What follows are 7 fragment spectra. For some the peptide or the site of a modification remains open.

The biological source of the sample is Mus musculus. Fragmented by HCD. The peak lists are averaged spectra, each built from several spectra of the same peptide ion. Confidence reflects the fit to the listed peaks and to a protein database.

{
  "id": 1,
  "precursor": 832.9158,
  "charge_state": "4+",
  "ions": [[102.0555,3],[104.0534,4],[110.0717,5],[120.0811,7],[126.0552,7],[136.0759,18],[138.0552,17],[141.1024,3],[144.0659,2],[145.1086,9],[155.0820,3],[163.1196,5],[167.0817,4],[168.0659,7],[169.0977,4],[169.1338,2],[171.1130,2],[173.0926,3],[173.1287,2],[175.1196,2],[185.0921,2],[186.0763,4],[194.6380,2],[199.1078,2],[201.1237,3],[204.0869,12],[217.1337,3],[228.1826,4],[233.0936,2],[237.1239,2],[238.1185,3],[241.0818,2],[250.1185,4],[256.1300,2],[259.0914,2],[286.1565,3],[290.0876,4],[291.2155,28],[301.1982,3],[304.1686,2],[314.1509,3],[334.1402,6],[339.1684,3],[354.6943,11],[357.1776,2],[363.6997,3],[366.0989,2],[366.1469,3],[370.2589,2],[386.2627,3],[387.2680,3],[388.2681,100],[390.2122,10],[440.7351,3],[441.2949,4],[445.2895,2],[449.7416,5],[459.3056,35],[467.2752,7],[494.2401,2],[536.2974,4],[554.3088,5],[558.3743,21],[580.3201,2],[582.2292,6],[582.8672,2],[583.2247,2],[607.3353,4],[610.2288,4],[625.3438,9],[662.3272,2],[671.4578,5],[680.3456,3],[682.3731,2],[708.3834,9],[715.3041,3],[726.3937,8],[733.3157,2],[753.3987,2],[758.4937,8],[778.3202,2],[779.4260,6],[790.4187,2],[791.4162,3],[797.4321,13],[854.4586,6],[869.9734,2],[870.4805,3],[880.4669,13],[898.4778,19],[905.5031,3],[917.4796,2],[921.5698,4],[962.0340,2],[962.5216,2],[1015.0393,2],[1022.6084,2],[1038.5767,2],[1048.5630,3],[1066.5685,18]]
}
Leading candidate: (+144.10)-GPPASATATPAPTS(+79.97)PFPSATGSMTYSLVAPK(+144.10) (0.60); or (+144.10)-GPPASATATPAPTSPFPS(+79.97)ATGSMTYSLVAPK(+144.10) (0.15); or (+144.10)-GPPASATATPAPTSPFPSATGS(+79.97)MTYSLVAPK(+144.10) (0.10); or (+144.10)-GPPASATATPAPTSPFPSAT(+79.97)GSMTYSLVAPK(+144.10) (0.05)
These differ only in where the modification sits.
Annotated peaks, taking the likeliest candidate:
291.22: y1
388.27: y2
194.64: y2++
459.31: y3
558.37: y4
671.46: y5
758.49: y6
1022.61: y8
467.28: b4
554.31: b5
625.34: b6
726.39: b7
797.43: b8
898.48: b9
1066.57: b11
370.26: y2-H2O
441.29: y3-H2O
536.30: b5-H2O
607.34: b6-H2O
708.38: b7-H2O
779.43: b8-H2O
880.47: b9-H2O
1048.56: b11-H2O
870.48: a9
1038.58: a11
141.10: internal PA-CO
155.08: internal AT-H2O
167.08: internal PS-H2O
169.10: internal PA
171.11: internal VA
173.09: internal AT
173.13: internal SL-CO
185.09: internal PS
199.11: internal TP
201.12: internal SL
233.09: internal MT
238.12: internal PAS-H2O
256.13: internal PAS
357.18: internal PSAT
610.23: internal PTS(+79.97)PF
104.05: imm. M
120.08: imm. F
136.08: imm. Y
145.11: cleaved tag

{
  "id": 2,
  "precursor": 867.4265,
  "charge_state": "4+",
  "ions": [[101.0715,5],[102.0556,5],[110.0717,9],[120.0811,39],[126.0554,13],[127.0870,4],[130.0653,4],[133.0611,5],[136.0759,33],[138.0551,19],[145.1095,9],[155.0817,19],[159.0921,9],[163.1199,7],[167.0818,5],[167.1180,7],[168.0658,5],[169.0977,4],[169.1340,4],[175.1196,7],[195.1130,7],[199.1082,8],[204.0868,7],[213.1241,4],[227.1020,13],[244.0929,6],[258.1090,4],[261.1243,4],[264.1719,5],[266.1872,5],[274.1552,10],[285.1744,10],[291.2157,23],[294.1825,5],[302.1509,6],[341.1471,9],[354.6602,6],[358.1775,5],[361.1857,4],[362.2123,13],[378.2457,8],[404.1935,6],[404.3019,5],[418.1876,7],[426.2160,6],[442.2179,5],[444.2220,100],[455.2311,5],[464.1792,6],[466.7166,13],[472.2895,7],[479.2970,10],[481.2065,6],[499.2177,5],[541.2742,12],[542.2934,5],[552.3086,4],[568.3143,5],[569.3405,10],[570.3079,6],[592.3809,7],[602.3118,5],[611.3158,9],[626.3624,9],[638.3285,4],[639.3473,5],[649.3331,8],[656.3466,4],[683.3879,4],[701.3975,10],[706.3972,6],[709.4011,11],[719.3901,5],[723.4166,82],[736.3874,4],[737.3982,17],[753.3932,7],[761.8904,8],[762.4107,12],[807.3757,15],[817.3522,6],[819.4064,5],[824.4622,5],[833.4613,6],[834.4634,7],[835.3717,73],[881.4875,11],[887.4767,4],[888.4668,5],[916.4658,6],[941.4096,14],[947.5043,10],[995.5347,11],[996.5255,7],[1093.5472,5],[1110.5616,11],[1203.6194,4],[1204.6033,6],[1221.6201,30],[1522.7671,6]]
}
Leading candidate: (+144.10)-SET(+79.97)PPVPPPPPYLANYPGFPENGTPGPPISR (0.95)
Annotated peaks:
175.12: y1
472.29: y4
569.34: y5
285.17: y5++
626.36: y6
723.42: y7
362.21: y7++
824.46: y8
881.49: y9
995.53: y10
1221.62: y12
611.32: y12++
1522.77: y15
761.89: y15++
361.19: b2
835.37: b6
552.31: y5-NH3
706.40: y7-NH3
1203.62: y12-H2O
1204.60: y12-NH3
602.31: y12-H2O++
444.22: b3-H3PO4
541.27: b4-H3PO4
638.33: b5-H3PO4
737.40: b6-H3PO4
807.38: a6
127.09: internal PG-CO
155.08: internal PG
167.12: internal PP-CO
195.11: internal PP
199.11: internal TP
227.10: internal PE
244.09: internal EN
261.12: internal PY
294.18: internal PPV
302.15: internal PGF
341.15: internal PEN
358.18: internal PPY
455.23: internal PPPY
499.22: internal PENGT
542.29: internal PPYLA
568.31: internal PPPYL
639.35: internal PPPYLA
649.33: internal PPPPPY
656.35: internal PPYLAN
102.06: imm. E
120.08: imm. F
136.08: imm. Y
145.11: cleaved tag
996.53: y10 iso1

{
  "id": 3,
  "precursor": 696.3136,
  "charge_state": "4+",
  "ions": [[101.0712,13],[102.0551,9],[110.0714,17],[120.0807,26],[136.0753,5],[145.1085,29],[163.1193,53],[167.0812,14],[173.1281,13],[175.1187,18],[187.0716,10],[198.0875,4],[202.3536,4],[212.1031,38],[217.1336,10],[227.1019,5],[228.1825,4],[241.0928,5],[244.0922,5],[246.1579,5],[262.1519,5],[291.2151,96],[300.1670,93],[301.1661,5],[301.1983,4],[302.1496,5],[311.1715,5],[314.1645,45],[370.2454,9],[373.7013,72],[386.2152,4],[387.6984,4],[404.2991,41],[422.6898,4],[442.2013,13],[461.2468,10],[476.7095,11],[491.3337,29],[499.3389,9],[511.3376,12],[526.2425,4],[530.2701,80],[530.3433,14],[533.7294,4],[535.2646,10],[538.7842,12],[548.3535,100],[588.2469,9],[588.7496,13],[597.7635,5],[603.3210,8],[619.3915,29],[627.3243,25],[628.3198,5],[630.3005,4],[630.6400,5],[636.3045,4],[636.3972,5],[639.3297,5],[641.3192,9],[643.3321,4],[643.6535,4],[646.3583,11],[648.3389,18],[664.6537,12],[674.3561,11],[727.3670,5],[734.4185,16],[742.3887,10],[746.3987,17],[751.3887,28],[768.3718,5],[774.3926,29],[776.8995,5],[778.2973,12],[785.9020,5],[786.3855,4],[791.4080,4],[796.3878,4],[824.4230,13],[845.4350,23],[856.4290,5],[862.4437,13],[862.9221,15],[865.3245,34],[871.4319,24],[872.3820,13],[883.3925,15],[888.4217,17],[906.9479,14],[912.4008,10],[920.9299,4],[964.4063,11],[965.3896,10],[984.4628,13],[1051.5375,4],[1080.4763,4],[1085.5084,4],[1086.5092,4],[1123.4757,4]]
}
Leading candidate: (+144.10)-TGTGS(+79.97)PFAGNS(+79.97)PAREGEQDAGSLK(+144.10) (0.98)
Annotated peaks:
291.22: y1
404.30: y2
491.33: y3
548.35: y4
619.39: y5
734.42: y6
751.39: y13++
246.16: b1
461.25: b4
530.34: y4-H2O
742.39: y13-H2O++
785.90: y14-H3PO4++
883.39: y15-NH3++
871.43: y16-H3PO4++
906.95: y17-H3PO4++
386.22: b3-H2O
530.27: b5-H3PO4
627.32: b6-H3PO4
774.39: b7-H3PO4
845.44: b8-H3PO4
187.07: internal EG
244.09: internal QD
101.07: imm. Q
102.06: imm. E
120.08: imm. F
145.11: cleaved tag
628.32: b6-H3PO4 iso1

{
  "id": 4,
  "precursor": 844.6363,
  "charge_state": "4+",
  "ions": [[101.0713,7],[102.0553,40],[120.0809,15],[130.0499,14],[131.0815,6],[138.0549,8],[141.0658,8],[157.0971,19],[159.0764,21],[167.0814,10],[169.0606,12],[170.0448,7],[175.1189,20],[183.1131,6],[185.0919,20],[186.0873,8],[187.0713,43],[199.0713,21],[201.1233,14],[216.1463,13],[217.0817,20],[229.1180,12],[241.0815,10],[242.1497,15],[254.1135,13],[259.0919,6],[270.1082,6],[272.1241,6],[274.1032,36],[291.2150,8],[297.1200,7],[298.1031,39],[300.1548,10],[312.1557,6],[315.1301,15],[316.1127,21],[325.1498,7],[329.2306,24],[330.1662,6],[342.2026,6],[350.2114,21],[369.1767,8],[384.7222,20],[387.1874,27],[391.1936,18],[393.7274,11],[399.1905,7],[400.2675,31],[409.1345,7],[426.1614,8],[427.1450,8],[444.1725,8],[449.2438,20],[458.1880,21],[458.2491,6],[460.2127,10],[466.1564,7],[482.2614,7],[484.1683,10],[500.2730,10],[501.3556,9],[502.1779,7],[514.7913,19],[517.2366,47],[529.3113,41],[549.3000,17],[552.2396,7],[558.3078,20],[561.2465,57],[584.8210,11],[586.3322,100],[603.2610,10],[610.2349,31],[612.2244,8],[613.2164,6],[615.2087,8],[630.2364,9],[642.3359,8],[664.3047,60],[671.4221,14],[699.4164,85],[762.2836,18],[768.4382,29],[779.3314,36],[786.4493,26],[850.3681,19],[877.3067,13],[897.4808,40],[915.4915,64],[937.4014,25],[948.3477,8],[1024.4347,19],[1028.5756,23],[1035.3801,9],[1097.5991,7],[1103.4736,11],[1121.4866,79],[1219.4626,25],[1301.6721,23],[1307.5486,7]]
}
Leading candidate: (+144.10)-AIAEGISELSADLLQGEEGEPSSADFGS(+79.97)SER (0.95)
Annotated peaks:
175.12: y1
391.19: y3
615.21: y5
762.28: y6
877.31: y7
948.35: y8
1035.38: y9
1219.46: y11
610.23: y11++
216.15: b1
329.23: b2
400.27: b3
529.31: b4
586.33: b5
699.42: b6
786.45: b7
915.49: b8
1028.58: b9
1301.67: b12
460.21: y4-H3PO4
517.24: y5-H3PO4
664.30: y6-H3PO4
779.33: y7-H3PO4
850.37: y8-H3PO4
937.40: y9-H3PO4
1024.43: y10-H3PO4
1121.49: y11-H3PO4
561.25: y11-H3PO4++
1307.55: y13-H3PO4
768.44: b7-H2O
897.48: b8-H2O
1097.60: b10-H2O
671.42: a6
131.08: internal SA-CO
141.07: internal SA-H2O
157.10: internal PS-CO
159.08: internal SA
167.08: internal PS-H2O
169.06: internal EG-H2O
183.11: internal IS-H2O
185.09: internal PS
186.09: internal QG
187.07: internal EG
199.07: internal SE-H2O
201.12: internal IS
217.08: internal SE
229.12: internal DL
241.08: internal EE-H2O
242.15: internal LQ
254.11: internal PSS-H2O
259.09: internal EE
272.12: internal PSS
274.10: internal SAD
297.12: internal QGE-H2O
298.10: internal GEE-H2O
300.15: internal EGI
312.16: internal ISE-H2O
315.13: internal QGE
316.11: internal GEE
330.17: internal ISE
342.20: internal DLL
387.19: internal EGIS
444.17: internal QGEE
458.19: internal PSSAD
101.07: imm. Q
102.06: imm. E
120.08: imm. F

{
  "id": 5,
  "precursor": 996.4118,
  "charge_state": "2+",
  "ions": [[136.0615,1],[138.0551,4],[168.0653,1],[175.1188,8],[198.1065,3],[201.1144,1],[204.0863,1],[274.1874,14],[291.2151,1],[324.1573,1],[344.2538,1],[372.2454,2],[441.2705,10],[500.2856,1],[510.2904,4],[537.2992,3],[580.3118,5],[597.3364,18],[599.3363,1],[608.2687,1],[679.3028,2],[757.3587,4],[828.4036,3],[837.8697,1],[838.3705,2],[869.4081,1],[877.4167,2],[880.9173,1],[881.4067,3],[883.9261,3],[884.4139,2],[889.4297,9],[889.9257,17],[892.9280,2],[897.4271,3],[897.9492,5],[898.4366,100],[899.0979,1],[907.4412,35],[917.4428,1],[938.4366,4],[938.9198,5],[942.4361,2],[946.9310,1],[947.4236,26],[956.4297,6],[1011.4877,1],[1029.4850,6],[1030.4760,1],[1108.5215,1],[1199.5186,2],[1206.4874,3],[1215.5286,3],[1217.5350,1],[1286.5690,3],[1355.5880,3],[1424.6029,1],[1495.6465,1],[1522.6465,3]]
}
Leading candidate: (+144.10)-RAS(+79.97)S(+79.97)AGESNAC(+57.02)PPEVR (0.95)
Annotated peaks:
175.12: y1
274.19: y2
500.29: y4
597.34: y5
757.36: y6
828.40: y7
942.44: y8
1029.49: y9
1215.53: y11
608.27: y11++
1286.57: y12
372.25: b2
580.31: y5-NH3
1011.49: y9-H2O
1355.59: y13-H3PO4
1522.65: y14-H3PO4
441.27: b3-H3PO4
679.30: b5-H3PO4
344.25: a2
947.42: p-H3PO4++
324.16: internal PPE
1030.48: y9 iso1

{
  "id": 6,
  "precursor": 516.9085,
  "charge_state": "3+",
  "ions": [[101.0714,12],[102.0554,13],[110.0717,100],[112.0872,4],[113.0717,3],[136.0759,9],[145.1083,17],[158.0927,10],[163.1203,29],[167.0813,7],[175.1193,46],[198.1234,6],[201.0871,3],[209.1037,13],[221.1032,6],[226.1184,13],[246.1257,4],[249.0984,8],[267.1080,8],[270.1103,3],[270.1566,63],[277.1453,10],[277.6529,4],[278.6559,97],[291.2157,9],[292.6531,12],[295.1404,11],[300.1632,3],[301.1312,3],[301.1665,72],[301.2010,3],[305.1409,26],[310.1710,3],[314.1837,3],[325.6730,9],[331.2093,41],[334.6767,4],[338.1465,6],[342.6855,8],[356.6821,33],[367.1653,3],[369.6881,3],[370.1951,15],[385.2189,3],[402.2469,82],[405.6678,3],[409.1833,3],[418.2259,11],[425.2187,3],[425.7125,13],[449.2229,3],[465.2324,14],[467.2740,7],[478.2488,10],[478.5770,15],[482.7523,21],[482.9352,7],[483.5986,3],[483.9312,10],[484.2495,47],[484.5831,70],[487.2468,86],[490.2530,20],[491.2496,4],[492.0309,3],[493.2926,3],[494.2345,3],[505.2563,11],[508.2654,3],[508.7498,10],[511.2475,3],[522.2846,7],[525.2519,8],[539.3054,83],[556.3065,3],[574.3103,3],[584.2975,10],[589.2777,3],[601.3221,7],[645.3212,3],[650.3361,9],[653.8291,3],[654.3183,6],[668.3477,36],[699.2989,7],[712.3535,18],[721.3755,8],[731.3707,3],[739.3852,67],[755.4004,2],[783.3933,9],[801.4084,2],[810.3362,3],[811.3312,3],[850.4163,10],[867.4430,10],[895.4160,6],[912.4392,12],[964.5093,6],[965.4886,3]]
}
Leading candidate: (+144.10)-C(+57.02)LS(+79.97)PQAEHAGVR (0.99)
Annotated peaks:
175.12: y1
331.21: y3
402.25: y4
539.31: y5
270.16: y5++
668.35: y6
334.68: y6++
739.39: y7
370.20: y7++
867.44: y8
482.75: y9++
305.14: b1
418.23: b2
810.34: b5
158.09: y1-NH3
314.18: y3-NH3
385.22: y4-NH3
522.28: y5-NH3
650.34: y6-H2O
325.67: y6-H2O++
721.38: y7-H2O
850.42: y8-NH3
425.22: y8-H2O++
425.71: y8-NH3++
487.25: b3-H3PO4
584.30: b4-H3PO4
712.35: b5-H3PO4
783.39: b6-H3PO4
912.44: b7-H3PO4
525.25: b8-H3PO4++
589.28: b10-H3PO4++
277.15: a1
484.25: p-H3PO4+++
198.12: internal PQ-CO
201.09: internal AE
209.10: internal HA
226.12: internal PQ
249.10: internal EH-H2O
267.11: internal EH
338.15: internal AEH
409.18: internal AEHA
101.07: imm. Q
102.06: imm. E
110.07: imm. H
112.09: imm. R-NH3
145.11: cleaved tag
484.58: p-H3PO4+++ iso1

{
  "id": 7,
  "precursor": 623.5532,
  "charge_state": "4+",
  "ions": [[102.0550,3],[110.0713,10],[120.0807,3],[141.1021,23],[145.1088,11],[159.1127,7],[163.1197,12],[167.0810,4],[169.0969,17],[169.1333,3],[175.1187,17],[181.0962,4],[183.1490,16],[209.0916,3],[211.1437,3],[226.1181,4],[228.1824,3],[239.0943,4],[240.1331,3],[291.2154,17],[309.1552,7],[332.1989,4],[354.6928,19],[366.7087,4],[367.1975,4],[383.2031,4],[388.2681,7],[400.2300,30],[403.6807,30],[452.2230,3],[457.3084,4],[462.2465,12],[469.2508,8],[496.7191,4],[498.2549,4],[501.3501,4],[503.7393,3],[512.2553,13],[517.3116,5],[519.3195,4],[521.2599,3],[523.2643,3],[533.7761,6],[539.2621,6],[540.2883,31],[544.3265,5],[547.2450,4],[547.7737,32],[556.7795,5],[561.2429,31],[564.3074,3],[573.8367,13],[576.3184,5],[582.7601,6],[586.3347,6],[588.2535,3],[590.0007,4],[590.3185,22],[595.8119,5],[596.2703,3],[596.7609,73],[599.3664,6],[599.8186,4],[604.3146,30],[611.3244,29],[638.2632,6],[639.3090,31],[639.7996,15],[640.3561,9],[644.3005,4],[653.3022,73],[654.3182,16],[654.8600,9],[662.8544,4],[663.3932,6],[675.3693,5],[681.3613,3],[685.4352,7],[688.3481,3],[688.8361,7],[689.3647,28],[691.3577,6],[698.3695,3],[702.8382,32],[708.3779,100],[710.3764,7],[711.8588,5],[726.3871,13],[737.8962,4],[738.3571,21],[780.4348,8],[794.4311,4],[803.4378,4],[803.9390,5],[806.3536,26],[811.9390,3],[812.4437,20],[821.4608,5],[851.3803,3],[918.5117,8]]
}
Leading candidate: (+144.10)-RRHS(+79.97)C(+57.02)AEALVAPLPAAS(+79.97)PQR (0.99)
Annotated peaks:
175.12: y1
400.23: y3
638.26: y5
806.35: y7
403.68: y7++
457.31: b2
496.72: b6++
561.24: b7++
596.76: b8++
653.30: b9++
702.84: b10++
738.36: b11++
383.20: y3-NH3
469.25: y4-H3PO4
540.29: y5-H3PO4
611.32: y6-H3PO4
708.38: y7-H3PO4
354.69: y7-H3PO4++
821.46: y8-H3PO4
918.51: y9-H3PO4
663.39: b4-H3PO4
332.20: b4-H3PO4++
512.26: b7-H3PO4++
547.77: b8-H3PO4++
588.25: b8-NH3++
604.31: b9-H3PO4++
644.30: b9-H2O++
689.36: b11-H3PO4++
737.90: b12-H3PO4++
794.43: b13-H3PO4++
141.10: internal AP-CO
169.10: internal AP
183.15: internal PL-CO
211.14: internal PL
226.12: internal PQ
240.13: internal PAA
102.06: imm. E
110.07: imm. H
145.11: cleaved tag